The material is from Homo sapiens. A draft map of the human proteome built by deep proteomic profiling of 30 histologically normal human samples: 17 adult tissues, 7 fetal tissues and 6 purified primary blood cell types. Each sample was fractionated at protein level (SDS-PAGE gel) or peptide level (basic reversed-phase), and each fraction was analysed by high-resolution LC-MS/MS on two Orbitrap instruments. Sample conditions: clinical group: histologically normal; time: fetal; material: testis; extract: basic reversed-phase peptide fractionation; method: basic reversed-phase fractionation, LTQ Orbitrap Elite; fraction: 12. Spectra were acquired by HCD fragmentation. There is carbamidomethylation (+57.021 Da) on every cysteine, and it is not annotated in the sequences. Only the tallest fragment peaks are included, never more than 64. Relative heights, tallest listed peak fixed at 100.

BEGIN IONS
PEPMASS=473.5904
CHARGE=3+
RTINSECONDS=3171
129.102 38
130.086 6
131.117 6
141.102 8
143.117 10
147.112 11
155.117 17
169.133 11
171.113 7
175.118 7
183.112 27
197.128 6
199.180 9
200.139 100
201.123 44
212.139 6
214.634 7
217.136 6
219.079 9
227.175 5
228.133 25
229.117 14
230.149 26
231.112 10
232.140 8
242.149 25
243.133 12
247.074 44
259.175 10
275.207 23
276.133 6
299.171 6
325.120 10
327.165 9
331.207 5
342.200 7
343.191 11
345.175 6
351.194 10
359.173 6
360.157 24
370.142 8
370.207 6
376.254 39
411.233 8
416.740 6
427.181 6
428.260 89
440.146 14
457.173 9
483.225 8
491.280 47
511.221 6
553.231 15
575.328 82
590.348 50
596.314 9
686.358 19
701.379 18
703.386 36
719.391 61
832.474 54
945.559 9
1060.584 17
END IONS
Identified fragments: 147.112 -> y1; 275.207 -> y2; 376.254 -> y3; 491.280 -> y4; 590.348 -> y5; 719.391 -> y6; 832.474 -> y7; 416.740 -> y7^2+; 945.559 -> y8; 1060.584 -> y9; 596.314 -> y10^2+; 228.133 -> b2; 359.173 -> b3; 129.102 -> y1-H2O; 130.086 -> y1-NH3; 701.379 -> y6-H2O; 351.194 -> y6-H2O^2+; 457.173 -> b4-NH3; 200.139 -> a2; 327.165 -> DTK-H2O internal; 342.200 -> DIL internal; 345.175 -> DTK internal; 360.157 -> LMD internal
Putative peptide: NLMDILEVDTKK (prob. 0.99)
Calculated monoisotopic mass: 1417.7487 Da | Error: +0.5 ppm | Share of listed intensity explained: 47% | Protein: Delta(24)-sterol reductase (DHCR24, Q15392) | Position in protein: 117-128 | Organism: Homo sapiens